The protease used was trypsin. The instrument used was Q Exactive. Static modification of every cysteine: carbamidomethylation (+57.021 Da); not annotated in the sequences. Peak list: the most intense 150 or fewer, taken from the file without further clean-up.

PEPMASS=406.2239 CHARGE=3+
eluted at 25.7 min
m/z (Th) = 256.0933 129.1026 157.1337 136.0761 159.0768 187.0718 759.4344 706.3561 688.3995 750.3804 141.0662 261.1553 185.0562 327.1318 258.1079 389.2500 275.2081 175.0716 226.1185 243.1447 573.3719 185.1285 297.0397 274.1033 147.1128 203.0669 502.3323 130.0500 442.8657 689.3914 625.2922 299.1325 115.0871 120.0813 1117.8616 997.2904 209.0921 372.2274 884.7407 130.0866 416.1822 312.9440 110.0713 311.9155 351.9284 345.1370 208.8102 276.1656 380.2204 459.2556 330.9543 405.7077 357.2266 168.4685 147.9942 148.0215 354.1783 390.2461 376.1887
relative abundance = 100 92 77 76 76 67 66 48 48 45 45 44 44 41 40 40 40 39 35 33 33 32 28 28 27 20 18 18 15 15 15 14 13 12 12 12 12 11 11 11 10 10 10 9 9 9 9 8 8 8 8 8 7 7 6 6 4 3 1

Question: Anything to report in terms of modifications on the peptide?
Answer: None.

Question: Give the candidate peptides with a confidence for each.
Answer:
1. IADSAADALNKK (99%)

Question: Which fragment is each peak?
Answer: y1-H2O (129.1026), y1-NH3 (130.0866), y1 (147.1128), a2 (157.1337), b2 (185.1285), ADS-H2O internal (256.0933), AAD internal (258.1079), ADS internal (274.1033), y2 (275.2081), y3-NH3 (372.2274), y7++ (380.2204), y3 (389.2500), y9++ (459.2556), y4 (502.3323), y5 (573.3719), y6 (688.3995), y7 (759.4344)

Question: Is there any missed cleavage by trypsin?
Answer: 1 (after K11).

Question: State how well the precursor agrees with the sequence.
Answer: Taking 406.2226 as the calculated m/z, the error equals +3.2 ppm.

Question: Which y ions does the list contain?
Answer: y1, y2, y3, y4, y5, y6, y7 and y9.